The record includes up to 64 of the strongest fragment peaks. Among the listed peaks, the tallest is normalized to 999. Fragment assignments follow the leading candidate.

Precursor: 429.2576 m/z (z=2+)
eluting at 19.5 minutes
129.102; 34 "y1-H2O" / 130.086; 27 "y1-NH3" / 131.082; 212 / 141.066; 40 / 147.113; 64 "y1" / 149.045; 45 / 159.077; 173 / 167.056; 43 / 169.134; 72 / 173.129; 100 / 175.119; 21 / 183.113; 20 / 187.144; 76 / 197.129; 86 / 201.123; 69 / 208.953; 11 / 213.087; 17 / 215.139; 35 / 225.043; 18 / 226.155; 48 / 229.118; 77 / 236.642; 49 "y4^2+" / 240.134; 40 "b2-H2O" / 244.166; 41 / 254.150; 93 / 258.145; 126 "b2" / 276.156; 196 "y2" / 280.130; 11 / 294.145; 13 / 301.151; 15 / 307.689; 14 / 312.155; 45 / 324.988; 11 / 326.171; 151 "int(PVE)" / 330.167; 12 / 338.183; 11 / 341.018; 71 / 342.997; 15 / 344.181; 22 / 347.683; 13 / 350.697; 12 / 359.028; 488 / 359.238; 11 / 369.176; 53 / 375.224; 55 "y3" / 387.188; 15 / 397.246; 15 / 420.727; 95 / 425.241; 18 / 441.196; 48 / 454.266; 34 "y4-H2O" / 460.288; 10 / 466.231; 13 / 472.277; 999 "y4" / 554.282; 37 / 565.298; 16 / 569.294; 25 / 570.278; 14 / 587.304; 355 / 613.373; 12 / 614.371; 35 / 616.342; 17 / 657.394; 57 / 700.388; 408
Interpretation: KEKPVEK
Confidence in the match: medium, 70%
Observed mass: 856.501 Da

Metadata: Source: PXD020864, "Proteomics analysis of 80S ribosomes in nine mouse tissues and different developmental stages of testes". The sample derives from Mus musculus. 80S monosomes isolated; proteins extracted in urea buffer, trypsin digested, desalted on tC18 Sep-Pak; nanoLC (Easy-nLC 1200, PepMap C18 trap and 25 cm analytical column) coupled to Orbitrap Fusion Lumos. Recorded for this sample: material: brain; time: adult; extract: 80S ribosome (monosome) proteins. The protease used was trypsin. Data were collected with HCD fragmentation on Orbitrap Fusion Lumos.